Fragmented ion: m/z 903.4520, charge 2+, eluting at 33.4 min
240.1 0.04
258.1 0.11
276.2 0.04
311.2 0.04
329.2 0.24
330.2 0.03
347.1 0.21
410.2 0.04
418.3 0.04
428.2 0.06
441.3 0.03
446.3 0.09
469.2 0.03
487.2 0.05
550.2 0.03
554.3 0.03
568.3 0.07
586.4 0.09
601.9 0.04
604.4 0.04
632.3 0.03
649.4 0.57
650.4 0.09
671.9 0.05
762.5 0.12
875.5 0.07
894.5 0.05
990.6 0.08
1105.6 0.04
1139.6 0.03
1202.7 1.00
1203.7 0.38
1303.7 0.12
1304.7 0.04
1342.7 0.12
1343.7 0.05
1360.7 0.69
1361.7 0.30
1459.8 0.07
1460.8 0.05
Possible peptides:
1. SSTAVGTPDDIIPTFER, probability 99%
Modified residues: none | Calculated mass: 1804.8843 Da | Error: +2.8 ppm | Intensity explained: 91% | Backbone bonds with an ion: 10 of 16 | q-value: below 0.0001 | Source protein: Luciferase family protein (Nmar_1109, A9A4M7) | Residues: 313-329 | Taxon: Nitrosopumilus maritimus | Residues the ladder does not order: S1-T3, P13-R17
Ions assigned: 258.1 -> b3-H2O; 276.2 -> b3; 329.2 -> b4-H2O; 347.1 -> b4; 418.3 -> a5; 428.2 -> b5-H2O; 446.3 -> b5; 586.4 -> b7-H2O; 601.9 -> y10++; 604.4 -> b7; 632.3 -> y5-NH3; 649.4 -> y5; 650.4 -> y5 M+1; 671.9 -> y12-H2O++; 762.5 -> y6; 875.5 -> y7; 894.5 -> parent-H2O++; 990.6 -> y8; 1105.6 -> y9; 1139.6 -> b12-H2O; 1202.7 -> y10; 1203.7 -> y10 M+1; 1303.7 -> y11; 1304.7 -> y11 M+1; 1342.7 -> y12-H2O; 1360.7 -> y12; 1361.7 -> y12 M+1; 1459.8 -> y13; 1460.8 -> y13 M+1

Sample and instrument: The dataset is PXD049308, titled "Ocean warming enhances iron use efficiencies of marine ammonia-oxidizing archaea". The origin of the sample is Nitrosopumilus maritimus SCM1. Sample conditions: strain: SCM1; material: whole cells; medium: trace metal clean medium with 1 mM ammonia. Cleaved with trypsin. Measurements were performed with Orbitrap Fusion as the instrument. Fragment masses are of low resolution, good to about 0.5 m/z.